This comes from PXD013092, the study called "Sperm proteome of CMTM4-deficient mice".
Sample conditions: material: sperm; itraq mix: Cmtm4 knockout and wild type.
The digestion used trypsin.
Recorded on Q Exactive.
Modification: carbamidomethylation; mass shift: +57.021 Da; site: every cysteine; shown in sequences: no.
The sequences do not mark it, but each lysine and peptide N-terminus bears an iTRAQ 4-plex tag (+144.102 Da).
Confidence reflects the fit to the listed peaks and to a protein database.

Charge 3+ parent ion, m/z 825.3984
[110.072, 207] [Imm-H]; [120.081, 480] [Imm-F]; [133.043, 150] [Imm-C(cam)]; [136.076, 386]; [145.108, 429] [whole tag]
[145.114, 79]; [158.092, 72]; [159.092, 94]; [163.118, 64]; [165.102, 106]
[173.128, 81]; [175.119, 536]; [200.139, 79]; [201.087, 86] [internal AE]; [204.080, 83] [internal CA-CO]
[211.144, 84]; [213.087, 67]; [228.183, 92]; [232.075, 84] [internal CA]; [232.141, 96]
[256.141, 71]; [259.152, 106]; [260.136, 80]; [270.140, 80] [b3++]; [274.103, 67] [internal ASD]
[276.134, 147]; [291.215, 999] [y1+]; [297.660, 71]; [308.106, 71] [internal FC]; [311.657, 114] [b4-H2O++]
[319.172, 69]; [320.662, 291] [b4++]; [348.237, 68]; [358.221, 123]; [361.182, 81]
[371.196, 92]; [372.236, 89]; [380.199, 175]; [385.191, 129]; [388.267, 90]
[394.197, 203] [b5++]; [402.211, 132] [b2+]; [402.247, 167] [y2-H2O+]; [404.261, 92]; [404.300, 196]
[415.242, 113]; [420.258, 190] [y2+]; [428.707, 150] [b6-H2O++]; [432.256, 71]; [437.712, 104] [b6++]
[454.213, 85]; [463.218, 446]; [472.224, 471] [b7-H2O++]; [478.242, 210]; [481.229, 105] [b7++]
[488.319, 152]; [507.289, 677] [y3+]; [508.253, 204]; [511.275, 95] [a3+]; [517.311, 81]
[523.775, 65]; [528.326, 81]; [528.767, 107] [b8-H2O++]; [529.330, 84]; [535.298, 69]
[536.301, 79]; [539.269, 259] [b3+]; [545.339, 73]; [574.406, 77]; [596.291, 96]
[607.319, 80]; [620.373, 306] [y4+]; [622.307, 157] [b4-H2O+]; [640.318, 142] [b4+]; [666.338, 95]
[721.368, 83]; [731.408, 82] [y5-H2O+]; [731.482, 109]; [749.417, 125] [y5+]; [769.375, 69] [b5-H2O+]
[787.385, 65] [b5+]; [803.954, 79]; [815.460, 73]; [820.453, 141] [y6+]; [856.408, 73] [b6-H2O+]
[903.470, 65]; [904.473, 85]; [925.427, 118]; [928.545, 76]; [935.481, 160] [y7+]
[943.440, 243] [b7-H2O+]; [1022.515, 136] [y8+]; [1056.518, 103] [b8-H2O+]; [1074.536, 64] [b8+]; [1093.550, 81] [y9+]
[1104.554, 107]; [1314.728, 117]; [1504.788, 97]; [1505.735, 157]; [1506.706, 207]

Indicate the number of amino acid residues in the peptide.
Residue count: 19.

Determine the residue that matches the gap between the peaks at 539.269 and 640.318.
Difference 101.049, in line with threonine (T) (residue mass 101.048).

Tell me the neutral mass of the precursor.
2473.173 Da = 3 × (m/z − 1.00728).

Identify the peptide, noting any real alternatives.
QEHTFSSLFCASDAEISEK
Certainty: secure, 99%

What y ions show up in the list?
y1, y2, y3, y4, y5, y6, y7, y8 and y9.

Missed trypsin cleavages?
None were missed.

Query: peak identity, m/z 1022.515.
The ion observed at m/z 1022.515 is y8+. It represents the last 8 residues (SDAEISEK), charge 1+.